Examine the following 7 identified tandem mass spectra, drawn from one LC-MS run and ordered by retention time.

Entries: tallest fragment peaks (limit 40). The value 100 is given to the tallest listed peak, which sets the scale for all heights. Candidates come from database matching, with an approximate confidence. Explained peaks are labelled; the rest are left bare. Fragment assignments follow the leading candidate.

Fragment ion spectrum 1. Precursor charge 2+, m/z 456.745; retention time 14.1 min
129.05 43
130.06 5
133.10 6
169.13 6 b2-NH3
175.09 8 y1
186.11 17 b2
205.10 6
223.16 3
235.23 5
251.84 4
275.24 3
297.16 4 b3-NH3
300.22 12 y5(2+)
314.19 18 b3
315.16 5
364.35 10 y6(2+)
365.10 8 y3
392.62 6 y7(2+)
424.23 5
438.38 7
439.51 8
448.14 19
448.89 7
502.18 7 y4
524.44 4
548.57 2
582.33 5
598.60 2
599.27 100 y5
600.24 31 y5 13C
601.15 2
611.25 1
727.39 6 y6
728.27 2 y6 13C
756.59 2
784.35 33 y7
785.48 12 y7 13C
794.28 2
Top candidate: KGKPHCSR
Assignment confidence: probable, 90%
Organism: Homo sapiens
Measured neutral mass: 911.475 Da

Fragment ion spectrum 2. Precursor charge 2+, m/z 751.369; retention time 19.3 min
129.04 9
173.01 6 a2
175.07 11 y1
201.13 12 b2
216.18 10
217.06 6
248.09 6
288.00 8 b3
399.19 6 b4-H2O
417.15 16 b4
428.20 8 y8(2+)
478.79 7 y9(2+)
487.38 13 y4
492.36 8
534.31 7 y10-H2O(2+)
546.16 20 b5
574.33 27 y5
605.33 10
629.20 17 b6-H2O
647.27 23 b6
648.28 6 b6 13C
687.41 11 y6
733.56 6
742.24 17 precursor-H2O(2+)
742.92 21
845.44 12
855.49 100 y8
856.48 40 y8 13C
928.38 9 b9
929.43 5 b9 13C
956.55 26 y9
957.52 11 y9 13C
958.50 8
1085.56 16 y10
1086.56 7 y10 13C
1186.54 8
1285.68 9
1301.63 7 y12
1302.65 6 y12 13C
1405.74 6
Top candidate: PCSEETPAISPSKR
Assignment confidence: probable, 90%
Organism: Homo sapiens
Measured neutral mass: 1500.723 Da

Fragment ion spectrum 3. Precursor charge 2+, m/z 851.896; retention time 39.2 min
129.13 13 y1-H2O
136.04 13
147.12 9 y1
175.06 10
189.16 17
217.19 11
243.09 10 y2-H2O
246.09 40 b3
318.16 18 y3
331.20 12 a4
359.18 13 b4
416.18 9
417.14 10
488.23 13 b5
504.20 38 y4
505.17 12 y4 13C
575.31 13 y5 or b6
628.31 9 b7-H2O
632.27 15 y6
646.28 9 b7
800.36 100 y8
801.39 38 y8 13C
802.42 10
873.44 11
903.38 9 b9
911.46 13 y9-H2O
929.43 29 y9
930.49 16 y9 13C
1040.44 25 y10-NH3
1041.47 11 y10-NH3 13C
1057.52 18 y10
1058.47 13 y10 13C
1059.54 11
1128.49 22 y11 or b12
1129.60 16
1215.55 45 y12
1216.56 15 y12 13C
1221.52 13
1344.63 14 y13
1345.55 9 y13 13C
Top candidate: AACLESAQEPAGAWGNK
Assignment confidence: probable, 90%
Organism: Homo sapiens
Measured neutral mass: 1701.777 Da

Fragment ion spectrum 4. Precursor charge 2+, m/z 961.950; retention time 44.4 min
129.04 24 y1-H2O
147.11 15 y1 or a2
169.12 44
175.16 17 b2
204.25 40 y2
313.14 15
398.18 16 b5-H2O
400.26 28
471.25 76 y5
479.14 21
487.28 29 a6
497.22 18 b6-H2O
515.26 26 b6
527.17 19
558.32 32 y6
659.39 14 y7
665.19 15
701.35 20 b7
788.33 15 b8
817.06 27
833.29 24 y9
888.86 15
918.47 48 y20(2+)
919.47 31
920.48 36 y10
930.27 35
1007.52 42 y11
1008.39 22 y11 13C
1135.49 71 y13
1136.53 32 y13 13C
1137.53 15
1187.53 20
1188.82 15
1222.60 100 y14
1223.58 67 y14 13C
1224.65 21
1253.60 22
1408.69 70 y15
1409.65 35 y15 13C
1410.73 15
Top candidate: SSSGPVWSGASSACTSPAVGK
Assignment confidence: probable, 90%
Organism: Homo sapiens
Measured neutral mass: 1921.885 Da

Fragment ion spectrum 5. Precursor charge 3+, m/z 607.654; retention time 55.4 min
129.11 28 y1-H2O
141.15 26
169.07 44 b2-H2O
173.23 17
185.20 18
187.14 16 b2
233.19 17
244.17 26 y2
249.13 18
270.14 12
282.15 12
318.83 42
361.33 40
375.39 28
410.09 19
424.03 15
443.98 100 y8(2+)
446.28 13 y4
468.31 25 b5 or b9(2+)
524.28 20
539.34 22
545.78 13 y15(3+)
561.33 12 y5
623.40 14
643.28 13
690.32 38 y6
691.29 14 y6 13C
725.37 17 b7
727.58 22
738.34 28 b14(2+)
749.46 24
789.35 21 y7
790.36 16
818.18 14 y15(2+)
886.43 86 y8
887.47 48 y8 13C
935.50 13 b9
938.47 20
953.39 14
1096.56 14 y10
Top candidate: ADPAIKEPLPVEDVCPK
Assignment confidence: probable, 90%
Organism: Homo sapiens
Measured neutral mass: 1819.940 Da

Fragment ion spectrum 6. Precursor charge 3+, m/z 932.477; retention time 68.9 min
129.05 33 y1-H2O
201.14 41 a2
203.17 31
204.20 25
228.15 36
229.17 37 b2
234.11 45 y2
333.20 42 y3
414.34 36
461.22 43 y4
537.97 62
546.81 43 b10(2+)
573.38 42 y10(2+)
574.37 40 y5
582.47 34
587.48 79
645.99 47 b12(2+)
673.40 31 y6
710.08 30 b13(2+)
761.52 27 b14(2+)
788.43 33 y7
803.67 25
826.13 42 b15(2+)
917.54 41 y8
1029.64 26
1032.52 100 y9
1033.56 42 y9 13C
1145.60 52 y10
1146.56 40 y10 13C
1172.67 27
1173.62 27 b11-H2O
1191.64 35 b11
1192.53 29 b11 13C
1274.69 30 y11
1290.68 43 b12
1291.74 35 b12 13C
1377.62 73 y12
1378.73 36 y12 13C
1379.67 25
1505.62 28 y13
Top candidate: EVVKHPSVESVVQCEIDEDVIQVSK
Assignment confidence: probable, 90%
Organism: Homo sapiens
Measured neutral mass: 2794.409 Da

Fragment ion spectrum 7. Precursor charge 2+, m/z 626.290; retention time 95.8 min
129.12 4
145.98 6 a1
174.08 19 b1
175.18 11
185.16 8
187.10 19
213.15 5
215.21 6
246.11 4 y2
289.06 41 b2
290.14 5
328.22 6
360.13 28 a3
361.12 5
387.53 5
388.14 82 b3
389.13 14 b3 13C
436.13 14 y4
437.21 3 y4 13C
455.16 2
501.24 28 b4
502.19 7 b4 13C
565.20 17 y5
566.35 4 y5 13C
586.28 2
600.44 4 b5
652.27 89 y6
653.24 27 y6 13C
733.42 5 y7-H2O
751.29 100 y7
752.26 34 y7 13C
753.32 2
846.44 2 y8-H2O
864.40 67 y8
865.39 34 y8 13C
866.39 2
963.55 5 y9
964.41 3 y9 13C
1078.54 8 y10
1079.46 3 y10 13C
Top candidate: [+42.0106]-MDVLVSECSAR
Assignment confidence: probable, 90%
Organism: Homo sapiens
Measured neutral mass: 1250.565 Da

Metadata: The sample comes from Homo sapiens. Experimental condition: strain: HEK; material: cell lysate; extract: GFP-Trap immunoprecipitation, on-bead trypsin/LysC digest; time: 2 days after transfection. For digestion, trypsin was used. Note that the data were acquired on Orbitrap Fusion with HCD fragmentation. Expect fragment mass errors of up to 0.5 m/z.